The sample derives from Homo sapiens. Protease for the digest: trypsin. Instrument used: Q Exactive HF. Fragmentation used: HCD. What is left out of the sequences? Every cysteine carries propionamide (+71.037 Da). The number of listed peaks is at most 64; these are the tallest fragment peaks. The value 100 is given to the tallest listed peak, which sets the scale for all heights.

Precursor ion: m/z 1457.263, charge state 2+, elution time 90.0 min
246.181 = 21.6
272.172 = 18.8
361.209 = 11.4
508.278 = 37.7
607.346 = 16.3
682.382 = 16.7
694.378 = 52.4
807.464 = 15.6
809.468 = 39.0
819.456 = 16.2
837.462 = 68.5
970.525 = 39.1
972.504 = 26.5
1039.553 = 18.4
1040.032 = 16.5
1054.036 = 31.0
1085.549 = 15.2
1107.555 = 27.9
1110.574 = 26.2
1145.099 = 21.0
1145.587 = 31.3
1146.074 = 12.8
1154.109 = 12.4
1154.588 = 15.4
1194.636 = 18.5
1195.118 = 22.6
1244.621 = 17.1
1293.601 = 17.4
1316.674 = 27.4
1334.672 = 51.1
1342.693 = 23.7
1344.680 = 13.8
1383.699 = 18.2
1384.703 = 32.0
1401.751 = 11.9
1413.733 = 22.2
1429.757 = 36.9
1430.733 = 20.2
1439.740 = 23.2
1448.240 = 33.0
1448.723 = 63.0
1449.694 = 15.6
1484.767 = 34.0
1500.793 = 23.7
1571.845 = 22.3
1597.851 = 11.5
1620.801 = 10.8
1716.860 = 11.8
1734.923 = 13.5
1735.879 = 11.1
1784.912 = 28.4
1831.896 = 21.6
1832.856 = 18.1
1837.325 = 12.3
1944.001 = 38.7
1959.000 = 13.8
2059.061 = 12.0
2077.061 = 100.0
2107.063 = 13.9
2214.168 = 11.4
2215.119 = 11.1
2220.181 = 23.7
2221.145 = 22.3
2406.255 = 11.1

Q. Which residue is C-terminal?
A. Lysine [K].

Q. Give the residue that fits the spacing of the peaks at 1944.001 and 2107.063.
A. The interval measures 163.062 and matches tyrosine (Y), residue mass 163.063.

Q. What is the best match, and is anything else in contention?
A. ILSLSWHPSGTHIAAGSIDYISVFDVK
Reliability: 99%

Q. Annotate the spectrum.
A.
* 246.181 = y2
* 361.209 = y3
* 508.278 = y4
* 607.346 = y5
* 694.378 = y6
* 807.464 = y7
* 809.468 = a7
* 819.456 = b7-H2O
* 837.462 = b7
* 970.525 = y8
* 972.504 = b19++
* 1054.036 = b20++
* 1085.549 = y9
* 1107.555 = y21++
* 1110.574 = b21++
* 1145.099 = b22-H2O++
* 1194.636 = b23-H2O++
* 1316.674 = b12
* 1334.672 = b25++
* 1342.693 = y12
* 1413.733 = y13
* 1429.757 = b13
* 1484.767 = y14
* 1500.793 = b14
* 1571.845 = b15
* 1597.851 = y15
* 1734.923 = y16
* 1944.001 = b19
* 2059.061 = y20-H2O
* 2077.061 = y20
* 2107.063 = b20
* 2406.255 = b23

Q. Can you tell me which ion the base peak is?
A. m/z 2077.061 = y20; the last 20 residues (PSGTHIAAGSIDYISVFDVK), charge 1+.